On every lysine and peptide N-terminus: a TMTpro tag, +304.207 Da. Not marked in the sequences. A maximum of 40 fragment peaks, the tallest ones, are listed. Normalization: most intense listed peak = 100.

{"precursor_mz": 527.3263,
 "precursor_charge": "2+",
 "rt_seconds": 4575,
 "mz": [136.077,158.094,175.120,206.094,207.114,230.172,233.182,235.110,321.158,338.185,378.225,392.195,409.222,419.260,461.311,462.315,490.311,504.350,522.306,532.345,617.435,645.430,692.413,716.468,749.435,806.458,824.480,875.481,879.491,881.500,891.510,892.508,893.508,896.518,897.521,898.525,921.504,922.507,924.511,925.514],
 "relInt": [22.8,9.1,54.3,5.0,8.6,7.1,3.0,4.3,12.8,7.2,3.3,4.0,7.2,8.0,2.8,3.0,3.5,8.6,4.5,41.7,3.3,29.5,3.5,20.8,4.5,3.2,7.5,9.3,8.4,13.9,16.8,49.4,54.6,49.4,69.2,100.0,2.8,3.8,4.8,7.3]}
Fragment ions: 175.12: y(1) | 338.19: y(2) | 409.22: y(3) | 522.31: y(4) | 692.41: y(6) | 419.26: b(2) | 532.35: b(3) | 645.43: b(4) | 716.47: b(5) | 158.09: y(1)-NH3 | 321.16: y(2)-NH3 | 392.20: y(3)-NH3 | 504.35: a(3) | 617.44: a(4) | 136.08: immonium Y
Sequence: GGLIAYR
Posterior probability: 0.99
Elemental formula: C42[13C]7H81N11[15N]2O12
Theoretical neutral mass: 1052.6303 Da
Intensity explained: 35%
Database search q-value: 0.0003
Protein match: Inositol polyphosphate 1-phosphatase (Inpp1, P49442)
Residues: 367-373
Species: Mus musculus
Measured neutral mass: 1052.638 Da
Residues the ladder does not order: none

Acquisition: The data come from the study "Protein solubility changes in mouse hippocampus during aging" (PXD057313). Origin (species): Mus musculus. Sample details: run type: fraction series; material: hippocampus; fraction: 1. Protease used: trypsin. Instrument and fragmentation method: Orbitrap Exploris 480, HCD.